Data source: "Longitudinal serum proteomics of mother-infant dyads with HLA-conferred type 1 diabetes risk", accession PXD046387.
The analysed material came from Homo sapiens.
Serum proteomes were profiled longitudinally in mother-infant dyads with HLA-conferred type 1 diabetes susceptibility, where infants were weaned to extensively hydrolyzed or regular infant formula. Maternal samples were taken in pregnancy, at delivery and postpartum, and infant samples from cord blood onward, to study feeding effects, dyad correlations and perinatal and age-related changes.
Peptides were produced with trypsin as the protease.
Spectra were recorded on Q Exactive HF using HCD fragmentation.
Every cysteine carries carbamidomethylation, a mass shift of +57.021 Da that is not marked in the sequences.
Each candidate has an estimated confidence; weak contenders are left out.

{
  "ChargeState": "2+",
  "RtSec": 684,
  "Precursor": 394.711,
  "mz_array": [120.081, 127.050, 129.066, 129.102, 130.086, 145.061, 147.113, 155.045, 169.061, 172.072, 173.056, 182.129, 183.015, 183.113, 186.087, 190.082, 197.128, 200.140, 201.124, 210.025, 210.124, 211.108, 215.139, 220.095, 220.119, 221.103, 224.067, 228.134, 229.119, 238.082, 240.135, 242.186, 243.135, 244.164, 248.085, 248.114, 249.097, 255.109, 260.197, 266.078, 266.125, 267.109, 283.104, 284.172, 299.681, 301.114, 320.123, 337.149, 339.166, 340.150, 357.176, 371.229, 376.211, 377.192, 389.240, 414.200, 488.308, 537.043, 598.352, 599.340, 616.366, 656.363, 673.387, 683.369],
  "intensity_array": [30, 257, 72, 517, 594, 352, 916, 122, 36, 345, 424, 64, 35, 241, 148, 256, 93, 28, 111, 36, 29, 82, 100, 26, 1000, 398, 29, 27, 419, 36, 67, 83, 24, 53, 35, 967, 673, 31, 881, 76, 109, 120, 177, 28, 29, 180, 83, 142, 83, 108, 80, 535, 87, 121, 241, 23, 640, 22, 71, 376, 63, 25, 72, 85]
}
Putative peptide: DGQLVEK [confident, 98%]
PTMs: none
Molecular formula: C33H57N9O13
Matched intensity: 35%
Cleavages seen: 5 of 6
Protein match: Multiple inositol polyphosphate phosphatase 1 (MINPP1, Q9UNW1)
Specificity: one end was not made by the enzyme
Order not fixed by the main ion series: V5-E6
Ions assigned:
y1-H2O: 129.102
y1-NH3: 130.086
a2: 145.061
y1: 147.113
b2-H2O: 155.045
b2: 173.056
b3-H2O: 283.104
y5-H2O++: 299.681
b3: 301.114
b4: 414.200
y4: 488.308
y5-H2O: 598.352
y5-NH3: 599.340
y5: 616.366
y6-NH3: 656.363
y6: 673.387